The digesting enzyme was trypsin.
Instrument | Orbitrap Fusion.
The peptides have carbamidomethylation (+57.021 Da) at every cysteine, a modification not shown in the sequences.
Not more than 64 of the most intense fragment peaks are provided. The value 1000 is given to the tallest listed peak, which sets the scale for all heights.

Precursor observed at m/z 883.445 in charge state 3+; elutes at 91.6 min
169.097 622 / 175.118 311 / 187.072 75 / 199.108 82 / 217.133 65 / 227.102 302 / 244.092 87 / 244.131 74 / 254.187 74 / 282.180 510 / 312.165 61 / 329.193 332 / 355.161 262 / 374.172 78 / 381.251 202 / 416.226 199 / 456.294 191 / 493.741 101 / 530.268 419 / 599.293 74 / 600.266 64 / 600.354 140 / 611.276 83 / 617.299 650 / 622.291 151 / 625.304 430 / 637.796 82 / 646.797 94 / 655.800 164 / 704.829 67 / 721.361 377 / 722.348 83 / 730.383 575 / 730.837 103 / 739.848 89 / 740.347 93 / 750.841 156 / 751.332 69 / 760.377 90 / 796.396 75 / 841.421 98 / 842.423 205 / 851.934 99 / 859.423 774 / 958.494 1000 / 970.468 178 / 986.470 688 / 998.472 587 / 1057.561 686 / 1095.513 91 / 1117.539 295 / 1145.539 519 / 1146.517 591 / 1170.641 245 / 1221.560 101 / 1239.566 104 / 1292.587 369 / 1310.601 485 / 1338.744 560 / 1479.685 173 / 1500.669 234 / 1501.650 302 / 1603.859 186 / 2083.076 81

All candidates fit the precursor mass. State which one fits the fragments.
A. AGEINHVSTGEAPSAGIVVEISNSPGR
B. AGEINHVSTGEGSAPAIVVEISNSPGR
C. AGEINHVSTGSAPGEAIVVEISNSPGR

B.

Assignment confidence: high
Fragment assignments: 175.12 y1, 329.19 y3, 416.23 y4, 530.27 y5, 617.30 y6, 730.38 y7, 859.42 y8, 958.49 y9, 1057.56 y10, 1170.64 y11, 1338.74 y13, 622.29 b6, 721.36 b7, 1095.51 b11, 1239.57 b13, 1310.60 b14, 655.80 b14^2, 739.85 b16^2, 796.40 b17^2, 312.17 y3-17, 599.29 y6-18, 600.27 y6-17, 841.42 y8-18, 1221.56 b13-18, 611.28 b13-18^2, 1292.59 b14-18, 646.80 b14-18^2, 730.84 b16-18^2, 169.10 internal-AP, 187.07 internal-GE, 244.09 internal-GEG, 282.18 internal-PAI, 381.25 internal-PAIV, 740.35 b16^2 iso1
Probable second peptide in the scan: RPEGANPFEFPEQCPECGSPAIR/3 at m/z 882.41, with 456.29 y4, 625.30 b6, 760.38 y7, 986.47 y9, 998.47 b9, 1145.54 b10